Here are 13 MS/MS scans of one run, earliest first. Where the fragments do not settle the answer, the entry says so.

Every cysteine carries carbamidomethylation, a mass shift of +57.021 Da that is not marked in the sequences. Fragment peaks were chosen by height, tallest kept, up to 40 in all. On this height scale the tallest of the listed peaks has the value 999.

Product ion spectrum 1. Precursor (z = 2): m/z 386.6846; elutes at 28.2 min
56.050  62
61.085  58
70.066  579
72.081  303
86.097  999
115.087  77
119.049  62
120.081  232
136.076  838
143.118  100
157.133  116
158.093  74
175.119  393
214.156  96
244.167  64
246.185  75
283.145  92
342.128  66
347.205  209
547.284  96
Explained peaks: none made
Peptide call: no confident match

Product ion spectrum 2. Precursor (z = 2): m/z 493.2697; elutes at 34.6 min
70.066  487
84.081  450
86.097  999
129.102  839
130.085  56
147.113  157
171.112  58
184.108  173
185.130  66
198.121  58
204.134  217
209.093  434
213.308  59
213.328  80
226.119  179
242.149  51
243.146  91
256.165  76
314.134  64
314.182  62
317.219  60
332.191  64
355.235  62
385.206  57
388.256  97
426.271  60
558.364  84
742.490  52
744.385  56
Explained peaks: none made
Peptide call: no peptide assigned

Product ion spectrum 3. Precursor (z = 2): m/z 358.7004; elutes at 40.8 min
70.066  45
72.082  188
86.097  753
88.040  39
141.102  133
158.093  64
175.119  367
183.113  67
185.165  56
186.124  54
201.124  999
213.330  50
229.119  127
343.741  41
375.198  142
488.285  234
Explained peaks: none made
Peptide call: none found

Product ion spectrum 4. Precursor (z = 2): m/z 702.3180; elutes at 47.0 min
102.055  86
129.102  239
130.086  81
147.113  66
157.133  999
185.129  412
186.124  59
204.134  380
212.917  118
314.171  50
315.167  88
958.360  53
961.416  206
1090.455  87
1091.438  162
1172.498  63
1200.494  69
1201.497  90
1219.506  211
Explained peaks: none made
Peptide call: not identified

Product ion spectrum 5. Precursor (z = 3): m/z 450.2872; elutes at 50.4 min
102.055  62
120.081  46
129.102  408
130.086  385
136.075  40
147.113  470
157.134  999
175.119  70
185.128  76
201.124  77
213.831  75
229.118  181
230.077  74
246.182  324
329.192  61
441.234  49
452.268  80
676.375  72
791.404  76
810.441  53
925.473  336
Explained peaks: none made
Peptide call: unidentified

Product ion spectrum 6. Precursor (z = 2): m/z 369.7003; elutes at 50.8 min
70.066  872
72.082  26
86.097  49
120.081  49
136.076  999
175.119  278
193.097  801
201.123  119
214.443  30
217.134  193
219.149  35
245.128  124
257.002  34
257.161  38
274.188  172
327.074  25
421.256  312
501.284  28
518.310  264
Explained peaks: none made
Peptide call: none found

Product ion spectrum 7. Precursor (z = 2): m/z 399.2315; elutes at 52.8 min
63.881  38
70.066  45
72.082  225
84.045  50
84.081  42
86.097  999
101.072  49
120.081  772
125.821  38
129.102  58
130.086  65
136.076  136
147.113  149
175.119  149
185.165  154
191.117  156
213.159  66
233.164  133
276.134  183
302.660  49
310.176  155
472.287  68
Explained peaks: none made
Peptide call: none found

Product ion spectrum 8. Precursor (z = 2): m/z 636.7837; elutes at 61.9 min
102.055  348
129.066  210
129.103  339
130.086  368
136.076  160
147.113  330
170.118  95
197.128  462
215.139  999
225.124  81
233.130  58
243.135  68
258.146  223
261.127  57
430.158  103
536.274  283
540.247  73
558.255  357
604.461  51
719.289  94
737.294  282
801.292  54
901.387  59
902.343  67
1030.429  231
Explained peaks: none made
Peptide call: no confident match

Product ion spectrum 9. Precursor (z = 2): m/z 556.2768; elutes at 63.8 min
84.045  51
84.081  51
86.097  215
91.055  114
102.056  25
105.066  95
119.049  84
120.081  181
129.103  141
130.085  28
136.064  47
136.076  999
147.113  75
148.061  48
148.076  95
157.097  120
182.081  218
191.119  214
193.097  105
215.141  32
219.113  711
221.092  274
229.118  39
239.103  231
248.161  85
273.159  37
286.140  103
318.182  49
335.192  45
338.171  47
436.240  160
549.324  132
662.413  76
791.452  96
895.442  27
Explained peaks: none made
Peptide call: unknown

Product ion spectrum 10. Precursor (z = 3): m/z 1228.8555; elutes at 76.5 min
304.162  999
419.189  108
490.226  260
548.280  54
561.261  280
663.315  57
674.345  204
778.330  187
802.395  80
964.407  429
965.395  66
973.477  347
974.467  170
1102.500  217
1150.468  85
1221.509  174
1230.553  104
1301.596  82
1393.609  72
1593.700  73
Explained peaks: none made
Peptide call: unassigned

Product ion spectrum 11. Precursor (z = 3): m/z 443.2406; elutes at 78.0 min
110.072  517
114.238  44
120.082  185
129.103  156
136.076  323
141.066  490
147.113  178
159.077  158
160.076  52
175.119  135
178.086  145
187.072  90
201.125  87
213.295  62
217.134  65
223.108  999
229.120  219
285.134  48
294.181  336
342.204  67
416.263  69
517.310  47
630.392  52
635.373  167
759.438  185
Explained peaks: none made
Peptide call: unidentified

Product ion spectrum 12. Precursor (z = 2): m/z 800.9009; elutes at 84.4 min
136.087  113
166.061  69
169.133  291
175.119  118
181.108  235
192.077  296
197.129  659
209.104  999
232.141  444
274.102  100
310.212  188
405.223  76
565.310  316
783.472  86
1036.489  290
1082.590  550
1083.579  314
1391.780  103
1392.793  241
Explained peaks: none made
Peptide call: no peptide assigned

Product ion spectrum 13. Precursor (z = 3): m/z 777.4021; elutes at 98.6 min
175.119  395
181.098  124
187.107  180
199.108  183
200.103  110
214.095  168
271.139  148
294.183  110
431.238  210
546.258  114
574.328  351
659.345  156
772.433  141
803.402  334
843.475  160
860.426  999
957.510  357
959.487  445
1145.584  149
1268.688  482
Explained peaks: none made
Peptide call: not identified
A peptide near this m/z would explain some peaks: SVAQALTEVDGLSVVGGGDSAAAVR, 3+, precursor 777.07. Ions: y1 175.12, b2 187.11, y6 574.33, y9 803.40, y10 860.43, y11 959.49, y13 1145.58

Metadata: The sample under study is from Microbacterium sp. LEw-1055. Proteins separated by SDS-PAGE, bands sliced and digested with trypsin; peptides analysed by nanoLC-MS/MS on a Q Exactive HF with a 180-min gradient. Conditions of this sample: strain: Viu22. Digestion protease: trypsin. The mass spectrometer was Q Exactive HF.